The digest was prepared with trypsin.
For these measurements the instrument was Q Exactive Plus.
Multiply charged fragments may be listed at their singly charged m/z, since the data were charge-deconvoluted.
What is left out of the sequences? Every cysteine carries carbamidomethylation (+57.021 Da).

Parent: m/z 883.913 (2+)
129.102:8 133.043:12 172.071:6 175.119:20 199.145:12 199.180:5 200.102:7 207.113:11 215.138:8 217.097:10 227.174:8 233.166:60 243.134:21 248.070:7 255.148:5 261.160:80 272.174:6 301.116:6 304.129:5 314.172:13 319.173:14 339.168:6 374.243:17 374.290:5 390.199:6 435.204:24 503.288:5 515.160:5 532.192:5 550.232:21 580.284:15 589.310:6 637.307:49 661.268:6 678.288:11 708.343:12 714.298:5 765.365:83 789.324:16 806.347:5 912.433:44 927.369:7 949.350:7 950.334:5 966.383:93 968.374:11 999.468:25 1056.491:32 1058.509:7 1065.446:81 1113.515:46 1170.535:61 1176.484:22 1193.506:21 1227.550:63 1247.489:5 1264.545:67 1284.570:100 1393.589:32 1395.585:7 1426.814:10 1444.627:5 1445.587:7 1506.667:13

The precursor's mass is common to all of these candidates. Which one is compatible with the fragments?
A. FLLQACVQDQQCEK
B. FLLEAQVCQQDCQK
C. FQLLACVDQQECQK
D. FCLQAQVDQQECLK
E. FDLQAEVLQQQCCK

FLLEAQVCQQDCQK, candidate B. Count of matched b and y ions: 4 for A, 13 for B, 1 for C, 0 for D and 0 for E.

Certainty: 0.99
Ions assigned: 129.102 = y1-H2O; 133.043 = imm. C(cam); 199.180 = internal-LL-CO; 200.102 = internal-AQ; 215.138 = internal-LE-CO; 227.174 = internal-LL; 233.166 = a2; 243.134 = internal-LE; 261.160 = b2; 314.172 = internal-LEA; 374.243 = b3; 435.204 = y3; 503.288 = b4; 550.232 = y4; 661.268 = y5-NH3; 678.288 = y5; 789.324 = y6-NH3; 806.347 = y6; 949.350 = y7-NH3; 966.383 = y7; 1065.446 = y8; 1176.484 = y9-NH3; 1193.506 = y9; 1264.545 = y10; 1393.589 = y11; 1506.667 = y12